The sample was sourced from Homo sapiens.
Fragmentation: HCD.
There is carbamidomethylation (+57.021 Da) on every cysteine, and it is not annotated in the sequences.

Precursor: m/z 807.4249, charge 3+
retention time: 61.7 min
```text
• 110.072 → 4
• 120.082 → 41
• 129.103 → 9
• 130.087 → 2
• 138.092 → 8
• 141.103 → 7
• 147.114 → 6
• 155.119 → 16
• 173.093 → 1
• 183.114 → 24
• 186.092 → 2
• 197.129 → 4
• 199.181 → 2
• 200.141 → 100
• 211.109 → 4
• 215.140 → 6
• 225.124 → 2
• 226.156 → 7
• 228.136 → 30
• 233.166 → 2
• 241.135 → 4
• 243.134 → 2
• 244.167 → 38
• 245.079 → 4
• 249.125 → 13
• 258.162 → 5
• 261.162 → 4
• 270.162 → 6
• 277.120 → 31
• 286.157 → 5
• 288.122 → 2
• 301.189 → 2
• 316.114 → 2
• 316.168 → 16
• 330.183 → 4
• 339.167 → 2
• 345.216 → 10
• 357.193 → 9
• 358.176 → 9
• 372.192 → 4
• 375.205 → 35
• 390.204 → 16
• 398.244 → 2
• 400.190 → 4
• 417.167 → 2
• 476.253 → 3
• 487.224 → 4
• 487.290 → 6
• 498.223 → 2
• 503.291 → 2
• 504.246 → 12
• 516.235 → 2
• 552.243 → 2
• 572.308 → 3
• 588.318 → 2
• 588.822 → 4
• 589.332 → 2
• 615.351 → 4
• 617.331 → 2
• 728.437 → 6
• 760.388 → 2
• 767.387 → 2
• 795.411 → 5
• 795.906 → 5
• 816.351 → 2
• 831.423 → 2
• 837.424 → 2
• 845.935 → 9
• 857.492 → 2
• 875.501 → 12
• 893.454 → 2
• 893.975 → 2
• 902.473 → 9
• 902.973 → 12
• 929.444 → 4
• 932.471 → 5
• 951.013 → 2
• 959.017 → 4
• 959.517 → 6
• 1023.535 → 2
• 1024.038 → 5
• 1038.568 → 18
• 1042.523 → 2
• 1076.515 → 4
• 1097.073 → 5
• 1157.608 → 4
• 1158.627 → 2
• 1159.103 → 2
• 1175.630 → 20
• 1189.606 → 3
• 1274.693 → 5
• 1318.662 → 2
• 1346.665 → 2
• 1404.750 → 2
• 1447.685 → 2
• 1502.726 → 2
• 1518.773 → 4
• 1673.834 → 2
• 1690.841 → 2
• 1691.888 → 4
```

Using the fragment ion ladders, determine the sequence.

Given a precursor m/z of 807.4249 and a charge of 3+, the neutral mass equals 2419.253 Da.

Starting from water plus a proton (19.018), the y series reads from the C-terminus:
y1 147.114: +128.096 = K
y2 244.167: +97.053 = P
y3 345.216: +101.049 = T
y5 487.290: +142.074 = a mass that would fit A + A
y6 615.351: +128.061 = Q
y7 728.437: +113.086 = L/I
y8 875.501: +147.064 = F
y9 1038.568: +163.067 = Y
y10 1175.630: +137.062 = H
y11 1274.693: +99.063 = V
y13 1518.773: +244.080 = maybe D + E, or M(+15.99) + P; order not shown
y15 1690.841: +172.068 = maybe A + T, or D + G; order not shown
The last y ion falls 729.42 short of MH+, which corresponds to an unresolved gap

b series, N-terminal residue first, counted from a proton (1.007):
b2 228.136: +227.129 = maybe A + R, or L/I + N, or Q + V; order not shown
b3 375.205: +147.069 = F
b4 504.246: +129.041 = E
b5 617.331: +113.085 = L/I

Given the precursor mass, the b ion at 617.331 and the y ion at 1690.841 break bonds that are 113.10 apart: L/I

Sequence with mass gaps: {227.129}FELL{172.068}{244.080}VHYFLQ{142.074}TPK. Any L could be I.

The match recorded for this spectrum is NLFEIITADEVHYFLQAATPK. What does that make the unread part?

227.129 = NL (calculated 227.127)
172.068 = TA (calculated 172.085)
244.080 = DE (calculated 244.070)
142.074 = AA (calculated 142.074)
The whole peptide comes to 2419.242 Da, against 2419.253 measured.

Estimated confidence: 99%
Ion assignments: [(110.072, "H immonium"), (120.082, "F immonium"), (129.103, "y1-H2O"), (130.087, "y1-NH3"), (147.114, "y1"), (173.093, "internal TA"), (197.129, "internal IT-H2O"), (200.141, "a2"), (211.109, "b2-NH3"), (215.140, "internal IT"), (225.124, "internal EI-H2O"), (226.156, "y2-H2O"), (228.136, "b2"), (233.166, "internal LF-CO"), (243.134, "internal EI"), (244.167, "y2"), (245.079, "internal DE"), (249.125, "internal FE-CO"), (261.162, "internal LF"), (277.120, "internal FE"), (288.122, "internal TAD"), (316.114, "internal ADE"), (345.216, "y3"), (357.193, "b3-H2O"), (358.176, "b3-NH3"), (372.192, "internal QAAT"), (375.205, "b3"), (390.204, "internal LFE"), (398.244, "y4-H2O"), (417.167, "internal TADE"), (476.253, "a4"), (487.224, "b4-NH3"), (487.290, "y5"), (503.291, "internal LFEI"), (504.246, "b4"), (588.318, "y10++"), (615.351, "y6"), (617.331, "b5"), (728.437, "y7"), (795.411, "y14++"), (795.906, "y14++ isotope"), (837.424, "y15-NH3++"), (845.935, "y15++"), (857.492, "y8-H2O"), (875.501, "y8"), (902.473, "y16++"), (902.973, "y16++ isotope"), (959.017, "y17++"), (959.517, "y17++ isotope"), (1023.535, "y18++"), (1038.568, "y9"), (1097.073, "y19++"), (1157.608, "y10-H2O"), (1175.630, "y10"), (1274.693, "y11"), (1518.773, "y13"), (1673.834, "y15-NH3"), (1690.841, "y15")]